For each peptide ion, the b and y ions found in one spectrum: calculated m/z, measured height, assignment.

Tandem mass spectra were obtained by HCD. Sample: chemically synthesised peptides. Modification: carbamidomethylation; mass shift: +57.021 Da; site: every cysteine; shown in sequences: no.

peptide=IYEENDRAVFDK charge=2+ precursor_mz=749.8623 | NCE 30
147.1128 410 y1
262.1397 480 y2
277.1547 390 b2
406.1973 120 b3
409.2082 539 y3
482.7460 20 y8²⁺
496.2276 50 b8²⁺
508.2766 50 y4
535.2399 40 b4
545.7618 10 b9²⁺
547.2673 250 y9²⁺
579.3137 50 y5
611.7886 410 y10²⁺
676.8095 30 b11²⁺
693.3203 999 y11²⁺
735.4148 230 y6
764.3098 40 b6
850.4418 70 y7
920.4108 60 b7
964.4847 170 y8
991.4479 90 b8
1090.5164 519 b9
1093.5272 320 y9
1222.5698 729 y10
1237.5848 390 b10
1352.6117 440 b11
1385.6332 150 y11

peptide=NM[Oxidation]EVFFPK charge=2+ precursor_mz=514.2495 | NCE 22
147.1128 90 y1
244.1656 999 y2
262.0856 949 b2
391.1282 250 b3
391.2340 470 y3
457.2280 450 y7²⁺
490.1966 250 b4
538.3024 589 y4
637.2650 130 b5
637.3708 519 y5
766.4134 999 y6
784.3334 140 b6
881.3862 10 b7
913.4488 40 y7

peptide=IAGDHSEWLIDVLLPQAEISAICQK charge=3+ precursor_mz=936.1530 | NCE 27
147.1128 20 y1
275.1714 30 y2
435.2020 170 y3
505.2405 100 b9²⁺
548.2861 60 y4
561.7825 70 b10²⁺
619.2960 669 b11²⁺
622.8188 659 y11²⁺
668.8303 470 b12²⁺
679.3608 100 y12²⁺
706.3552 170 y6
710.3104 20 b7
725.3723 110 b13²⁺
781.9143 10 b14²⁺
819.4393 90 y7
896.3897 70 b8
948.4819 100 y8
1009.4738 130 b9
1019.5190 150 y9
1094.5679 10 b20²⁺
1122.5579 110 b10
1147.5776 30 y10
1237.5848 190 b11
1244.6304 999 y11
1336.6532 200 b12
1357.7144 100 y12
1449.7373 160 b13
1470.7985 30 y13
1562.8213 160 b14

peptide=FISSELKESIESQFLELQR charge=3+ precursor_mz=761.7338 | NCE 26
175.1190 118 y1
261.1598 382 b2
303.1775 118 y2
348.1918 59 b3
403.2320 88 y6²⁺
416.2616 235 y3
545.3042 441 y4
564.2664 29 b5
632.3270 118 b11²⁺
658.3882 617 y5
675.8430 88 b12²⁺
677.3505 29 b6
739.8723 176 b13²⁺
803.9254 29 y13²⁺
805.4567 588 y6
813.4065 206 b14²⁺
860.4674 88 y14²⁺
924.9887 29 y15²⁺
933.5153 118 y7
934.4880 118 b8
968.5048 176 y16²⁺
1012.0208 999 y17²⁺
1020.5472 323 y8
1021.5201 235 b9
1068.5627 29 y18²⁺
1134.6041 88 b10
1149.5898 88 y9
1263.6467 88 b11
1478.7485 29 y12

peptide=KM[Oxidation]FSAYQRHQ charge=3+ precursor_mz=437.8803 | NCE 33
147.0764 999 y1
276.1376 110 b2
284.1353 274 y2
284.6512 68 y4²⁺
366.1828 246 y5²⁺
401.7014 205 y6²⁺
423.2061 123 b3
440.2365 507 y3
445.2174 260 y7²⁺
510.2381 301 b4
514.7527 192 b8²⁺
518.7516 534 y8²⁺
568.2950 876 y4
581.2752 246 b5
583.2822 274 b9²⁺
592.2693 342 y9²⁺
731.3583 465 y5
802.3954 315 y6
872.3971 68 b7
889.4275 287 y7

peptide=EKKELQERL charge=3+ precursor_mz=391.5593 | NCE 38
132.1019 125 y1
258.1448 139 b2
288.2030 569 y2
314.6869 28 b5²⁺
417.2456 971 y3
515.2824 42 b4
545.3042 999 y4
658.3882 236 y5
787.4308 250 y6
915.5258 42 y7

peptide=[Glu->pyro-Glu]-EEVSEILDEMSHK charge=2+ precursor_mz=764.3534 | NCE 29
147.1128 190 y1
241.0819 70 b2
284.1717 210 y2
340.1503 549 b3
371.2037 220 y3
427.1823 370 b4
430.2025 20 y7²⁺
486.7446 120 y8²⁺
502.2442 170 y4
551.2659 100 y9²⁺
556.2249 410 b5
594.7819 380 y10²⁺
631.2868 270 y5
644.3161 110 y11²⁺
669.3090 330 b6
746.3138 659 y6
782.3931 70 b7
859.3978 999 y7
972.4819 480 y8
1101.5245 140 y9
1188.5565 180 y10

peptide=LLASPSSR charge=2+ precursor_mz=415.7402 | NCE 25
223.6215 30 y4²⁺
227.1754 270 b2
298.2125 50 b3
359.1981 10 y7²⁺
385.2445 20 b4
446.2358 160 y4
533.2678 190 y5
604.3049 999 y6
717.3890 100 y7